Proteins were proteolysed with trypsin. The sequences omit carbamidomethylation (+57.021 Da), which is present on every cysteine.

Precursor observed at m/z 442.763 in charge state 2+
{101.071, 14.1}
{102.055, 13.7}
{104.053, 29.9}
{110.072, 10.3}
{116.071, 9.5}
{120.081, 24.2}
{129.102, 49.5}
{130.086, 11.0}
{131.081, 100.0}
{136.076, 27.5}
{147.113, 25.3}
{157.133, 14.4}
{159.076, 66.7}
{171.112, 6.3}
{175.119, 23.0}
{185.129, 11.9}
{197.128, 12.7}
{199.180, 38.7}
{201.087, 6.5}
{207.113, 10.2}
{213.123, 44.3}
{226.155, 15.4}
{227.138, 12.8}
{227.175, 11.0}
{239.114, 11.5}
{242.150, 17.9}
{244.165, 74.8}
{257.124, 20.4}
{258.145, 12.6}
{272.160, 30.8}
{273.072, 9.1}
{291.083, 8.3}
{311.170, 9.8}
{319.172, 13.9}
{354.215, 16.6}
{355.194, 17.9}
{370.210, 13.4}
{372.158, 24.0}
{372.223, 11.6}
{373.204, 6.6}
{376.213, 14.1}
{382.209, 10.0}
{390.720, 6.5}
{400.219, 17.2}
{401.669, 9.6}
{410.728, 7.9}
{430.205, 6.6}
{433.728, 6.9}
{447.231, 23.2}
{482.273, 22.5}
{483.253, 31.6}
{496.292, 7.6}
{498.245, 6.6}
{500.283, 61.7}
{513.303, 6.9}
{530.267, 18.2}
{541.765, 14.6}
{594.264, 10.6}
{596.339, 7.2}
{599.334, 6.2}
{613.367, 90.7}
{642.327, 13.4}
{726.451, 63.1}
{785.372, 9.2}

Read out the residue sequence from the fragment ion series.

The neutral mass is 883.511 Da for the 2+ precursor at m/z 442.763.

Here is the y series, read from the C-terminus and starting from water plus a proton (19.018):
y1 147.113: +128.095 = K
y2 244.165: +97.052 = P
y3 372.223: +128.058 = Q
y4 500.283: +128.060 = Q
y5 613.367: +113.084 = L/I
y6 726.451: +113.084 = L/I
From the end of the y ladder to the whole peptide (MH+): 158.07 = a gap that could be A + S, or G + T

b ladder from the N-terminus, baseline proton = 1.007:
b2 159.076: +158.069 = a gap that could be A + S, or G + T
b3 272.160: +113.084 = L/I
b5 513.303: +241.143 = a gap that could be L/I + Q
Difference between MH+ less water and the last b ion: 353.21 = an unassigned stretch

From these steps alone: [158.069]LLQQPK. Mass does not tell L from I, so L stands for either.

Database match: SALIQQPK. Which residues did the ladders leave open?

SA accounts for the 158.069 gap (calc. 158.069).
Whole peptide: calculated 883.513 Da, measured 883.511.

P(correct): 99%
Matched peaks: imm. Q 101.071, y1-18 129.102, y1-17 130.086, a2 131.081, y1 147.113, int. AL-28 157.133, b2 159.076, int. AL 185.129, int. LI-28 199.180, y2-18 226.155, y2-17 227.138, int. LI 227.175, int. IQ 242.150, y2 244.165, int. QQ 257.124, b3 272.160, y3-18 354.215, y3-17 355.194, int. IQQ 370.210, y3 372.223, y4-18 482.273, y4-17 483.253, y4 500.283, b5 513.303, y5-17 596.339, y5 613.367, y6 726.451